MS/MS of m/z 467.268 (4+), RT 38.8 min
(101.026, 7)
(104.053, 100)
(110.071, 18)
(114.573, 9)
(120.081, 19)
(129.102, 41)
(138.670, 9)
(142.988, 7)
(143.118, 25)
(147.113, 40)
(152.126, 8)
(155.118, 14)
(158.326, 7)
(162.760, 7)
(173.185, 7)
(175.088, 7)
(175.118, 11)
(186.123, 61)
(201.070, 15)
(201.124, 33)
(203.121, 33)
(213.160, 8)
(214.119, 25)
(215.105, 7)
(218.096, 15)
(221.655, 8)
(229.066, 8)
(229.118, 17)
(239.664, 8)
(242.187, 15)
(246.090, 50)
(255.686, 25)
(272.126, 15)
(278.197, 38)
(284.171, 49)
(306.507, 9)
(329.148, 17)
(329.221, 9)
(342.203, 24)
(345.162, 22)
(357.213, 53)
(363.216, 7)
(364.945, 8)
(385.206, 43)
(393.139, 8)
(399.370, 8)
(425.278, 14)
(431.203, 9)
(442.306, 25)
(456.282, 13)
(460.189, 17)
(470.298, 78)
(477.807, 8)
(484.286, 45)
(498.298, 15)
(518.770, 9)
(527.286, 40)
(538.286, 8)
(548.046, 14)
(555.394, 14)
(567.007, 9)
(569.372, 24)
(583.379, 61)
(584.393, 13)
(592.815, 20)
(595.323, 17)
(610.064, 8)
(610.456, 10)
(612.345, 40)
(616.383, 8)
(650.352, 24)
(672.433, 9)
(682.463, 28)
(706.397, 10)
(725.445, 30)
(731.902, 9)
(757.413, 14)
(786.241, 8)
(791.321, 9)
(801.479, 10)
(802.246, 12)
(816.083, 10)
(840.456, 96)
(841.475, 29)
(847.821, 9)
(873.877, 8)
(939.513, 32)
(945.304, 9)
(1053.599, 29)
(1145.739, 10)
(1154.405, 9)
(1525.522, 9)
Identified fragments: 147.113 is y1 +K, 284.171 is y2 +H, 484.286 is y4 +SI, 612.345 is y5 +Q, 725.445 is y6 +L, 363.216 is y6(2+), 840.456 is y7 +D, 939.513 is y8 +V, 527.286 is y9(2+) +N, 592.815 is y10(2+) +M, 242.187 is b2 +LK, 357.213 is b3 +D, 470.298 is b4 +I, 583.379 is b5 +I, 682.463 is b6 +V, 129.102 is y1-H2O, 595.323 is y5-NH3, 518.770 is y9-NH3(2+), 329.221 is a3, 186.123 is internal NV-CO, 201.124 is internal SI, 213.160 is internal IV, 214.119 is internal NV, 218.096 is internal MN-CO, 229.118 is internal DI, 246.090 is internal MN, 329.148 is internal NVD, 342.203 is internal DII, 345.162 is internal VMN, 460.189 is internal MNVD, 104.053 is imm. M, 110.071 is imm. H
Proposed sequence: LKDIIVMNVDLQSIHK - 99%
Modified residues: none | Matched intensity: 59% | Protein match: Intermembrane lipid transfer protein VPS13C (VPS13C, Q709C8) | Protein positions: 1644-1659 | Order not shown by the fragments: L1-K2, S13-I14

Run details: Source species: Homo sapiens. The digest was prepared with trypsin. Fragmentation: HCD.